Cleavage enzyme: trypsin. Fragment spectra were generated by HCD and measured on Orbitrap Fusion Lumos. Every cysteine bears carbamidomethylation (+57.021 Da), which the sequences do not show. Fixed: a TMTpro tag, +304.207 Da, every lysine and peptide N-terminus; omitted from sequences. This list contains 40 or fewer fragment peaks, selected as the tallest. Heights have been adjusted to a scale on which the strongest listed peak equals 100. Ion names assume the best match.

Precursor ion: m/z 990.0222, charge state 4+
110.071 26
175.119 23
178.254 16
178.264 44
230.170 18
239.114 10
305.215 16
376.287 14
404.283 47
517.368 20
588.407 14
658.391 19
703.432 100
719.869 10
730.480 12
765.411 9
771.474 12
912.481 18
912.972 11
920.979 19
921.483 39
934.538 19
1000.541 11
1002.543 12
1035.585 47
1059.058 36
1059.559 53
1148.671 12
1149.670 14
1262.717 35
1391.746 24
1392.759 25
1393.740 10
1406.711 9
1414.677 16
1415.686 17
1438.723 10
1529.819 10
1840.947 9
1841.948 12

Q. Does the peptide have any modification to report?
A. Negative.

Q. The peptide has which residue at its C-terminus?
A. R = arginine.

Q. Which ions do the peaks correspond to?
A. 110.071 H immonium | 175.119 y1 | 239.114 int TH | 305.215 cleaved tag | 376.287 a1 | 404.283 b1 | 517.368 b2 | 588.407 b3 | 658.391 y5 | 703.432 b4 | 771.474 y6 | 920.979 y15++ | 921.483 y15++ M+1 | 934.538 y7 | 1002.543 b7 | 1035.585 y8 | 1059.058 b14++ | 1059.559 b14++ M+1 | 1148.671 y9 | 1149.670 y9 M+1 | 1262.717 y10 | 1391.746 y11 | 1392.759 y11 M+1 | 1840.947 y15 | 1841.948 y15 M+1

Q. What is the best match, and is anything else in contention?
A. VLADPSDDTKGFFDPNTHENLTYLQLLER (99%)

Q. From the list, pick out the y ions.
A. y1, y5, y6, y7, y8, y9, y10, y11 and y15.

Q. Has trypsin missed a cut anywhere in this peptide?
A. Number missed: 1, directly after K10.

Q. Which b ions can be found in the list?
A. b1, b2, b3, b4, b7 and b14.

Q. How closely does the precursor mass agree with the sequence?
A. The computed m/z is 990.0186; the error is therefore +3.6 ppm.